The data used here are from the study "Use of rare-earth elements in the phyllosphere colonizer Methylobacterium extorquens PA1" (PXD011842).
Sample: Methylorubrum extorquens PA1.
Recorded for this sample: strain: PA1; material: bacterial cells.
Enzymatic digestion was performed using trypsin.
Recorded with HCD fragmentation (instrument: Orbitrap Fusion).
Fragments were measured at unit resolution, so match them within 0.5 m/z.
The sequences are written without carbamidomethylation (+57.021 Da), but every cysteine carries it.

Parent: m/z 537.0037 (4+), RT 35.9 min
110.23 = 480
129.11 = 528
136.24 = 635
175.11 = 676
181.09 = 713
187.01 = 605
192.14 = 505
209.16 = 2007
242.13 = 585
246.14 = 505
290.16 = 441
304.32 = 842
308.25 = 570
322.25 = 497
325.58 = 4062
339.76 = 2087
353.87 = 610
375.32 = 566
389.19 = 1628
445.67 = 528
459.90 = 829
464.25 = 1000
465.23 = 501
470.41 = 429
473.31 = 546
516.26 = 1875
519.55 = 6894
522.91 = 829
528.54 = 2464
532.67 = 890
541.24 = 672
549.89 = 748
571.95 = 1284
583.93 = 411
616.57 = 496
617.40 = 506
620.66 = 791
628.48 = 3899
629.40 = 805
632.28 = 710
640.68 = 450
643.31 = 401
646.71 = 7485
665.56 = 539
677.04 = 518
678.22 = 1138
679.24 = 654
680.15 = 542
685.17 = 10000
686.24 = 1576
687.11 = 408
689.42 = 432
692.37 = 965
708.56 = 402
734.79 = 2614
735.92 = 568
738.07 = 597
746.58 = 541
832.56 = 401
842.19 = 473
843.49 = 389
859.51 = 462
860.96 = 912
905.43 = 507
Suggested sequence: AHGCDHVILYRDEDFAAR
Confidence in the match: 99%
Formula: C92H137N29O29S | Calculated mass: 2143.9858 Da | Error: -0.0 ppm | Explained intensity: 50% | Bonds covered: 11 of 17 | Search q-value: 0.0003 | Source protein: Quinone oxidoreductase (BK022_09555, A0A1S1P6A5) | Location: 181-198 | Stretches of unproven order: G3-D5, R11-D14, F15-A16
Explained peaks: 685.17 = y11²⁺ | 646.71 = y16³⁺ | 628.48 = y10²⁺ | 734.79 = y12²⁺ | 339.76 = b6²⁺ | 209.16 = b2 | 389.19 = b7²⁺ | 571.95 = y9²⁺ | 678.22 = b6 | 464.25 = y4 | 692.37 = y17³⁺ | 532.67 = parent-H2O⁴⁺ | 522.91 = b13³⁺ or b5-H2O | 181.09 = a2 | 175.11 = y1 | 541.24 = b5 | 679.24 = b6 iso1 | 246.14 = y2 | 583.93 = b10²⁺